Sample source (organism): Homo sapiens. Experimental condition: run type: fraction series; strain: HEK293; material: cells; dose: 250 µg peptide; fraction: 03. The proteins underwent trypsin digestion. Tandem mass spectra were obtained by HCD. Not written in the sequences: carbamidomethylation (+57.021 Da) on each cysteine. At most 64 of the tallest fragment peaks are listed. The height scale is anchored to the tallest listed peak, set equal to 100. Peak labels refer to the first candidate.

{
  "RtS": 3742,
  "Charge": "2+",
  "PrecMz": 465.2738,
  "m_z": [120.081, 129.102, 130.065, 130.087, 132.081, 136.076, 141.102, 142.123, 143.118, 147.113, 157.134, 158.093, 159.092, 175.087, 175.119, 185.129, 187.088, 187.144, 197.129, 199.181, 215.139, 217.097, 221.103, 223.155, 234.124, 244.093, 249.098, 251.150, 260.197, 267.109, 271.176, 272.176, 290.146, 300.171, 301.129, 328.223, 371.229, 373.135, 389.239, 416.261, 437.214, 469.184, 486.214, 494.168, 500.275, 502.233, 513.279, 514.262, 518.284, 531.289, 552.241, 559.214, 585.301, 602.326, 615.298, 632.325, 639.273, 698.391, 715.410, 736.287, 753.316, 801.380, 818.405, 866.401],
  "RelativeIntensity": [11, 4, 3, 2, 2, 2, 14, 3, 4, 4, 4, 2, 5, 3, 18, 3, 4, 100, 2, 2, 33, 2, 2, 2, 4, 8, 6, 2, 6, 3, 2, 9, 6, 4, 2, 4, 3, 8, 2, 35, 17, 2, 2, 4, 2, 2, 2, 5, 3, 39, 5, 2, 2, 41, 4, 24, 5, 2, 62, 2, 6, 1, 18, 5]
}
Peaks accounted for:
157.134	int. LA-CO
158.093	y1-NH3
175.119	y1
185.129	int. LA
187.144	a2
197.129	b2-H2O
215.139	b2
244.093	int. AN(deam)G
271.176	y2-NH3
328.223	b3
416.261	y4
514.262	y5-NH3
531.289	y5
585.301	y6-NH3
602.326	y6
715.410	y7
Likeliest peptide: TILAN(deam)GALR
Est. probability: 0.99
Mods: deamidation on N5; Calculated monoisotopic mass: 928.5342 Da; Bond coverage: 5 of 8; Source protein: Translation initiation factor eIF2B subunit beta (EIF2B2, P49770); Location: 238-246; Neutral mass: 928.533 Da; Order not shown by the fragments: T1-I2, G6-L8